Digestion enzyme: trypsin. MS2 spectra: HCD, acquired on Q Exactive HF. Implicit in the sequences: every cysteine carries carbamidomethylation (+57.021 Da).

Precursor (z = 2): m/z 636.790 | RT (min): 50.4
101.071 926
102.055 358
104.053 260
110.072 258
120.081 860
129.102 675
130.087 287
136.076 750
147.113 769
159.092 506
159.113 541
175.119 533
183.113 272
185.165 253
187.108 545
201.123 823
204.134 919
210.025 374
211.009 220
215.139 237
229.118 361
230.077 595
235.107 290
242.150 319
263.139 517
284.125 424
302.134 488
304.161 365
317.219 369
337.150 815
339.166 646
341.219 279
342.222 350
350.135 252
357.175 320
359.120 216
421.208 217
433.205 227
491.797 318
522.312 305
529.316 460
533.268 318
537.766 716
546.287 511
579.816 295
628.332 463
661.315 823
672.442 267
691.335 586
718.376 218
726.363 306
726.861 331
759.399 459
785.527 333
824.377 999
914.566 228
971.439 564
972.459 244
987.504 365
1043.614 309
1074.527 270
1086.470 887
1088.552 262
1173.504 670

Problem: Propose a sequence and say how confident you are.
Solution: VSDFYDIEER
Confidence: 99%

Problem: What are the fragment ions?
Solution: E immonium (102.055) | F immonium (120.081) | Y immonium (136.076) | a2 (159.113) | y1 (175.119) | b2 (187.108) | b3-H2O (284.125) | b3 (302.134) | y2 (304.161) | int. SDF (350.135) | y3 (433.205) | y4 (546.287) | y5 (661.315) | y6 (824.377) | y7 (971.439) | y8 (1086.470) | y9 (1173.504)

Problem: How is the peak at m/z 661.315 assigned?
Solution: The identity of the m/z 661.315 peak is y5: the last 5 residues (DIEER), charge 1+.

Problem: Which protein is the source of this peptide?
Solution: Myosin light chain kinase, smooth muscle (MYLK, Q15746), residues 1460 to 1469.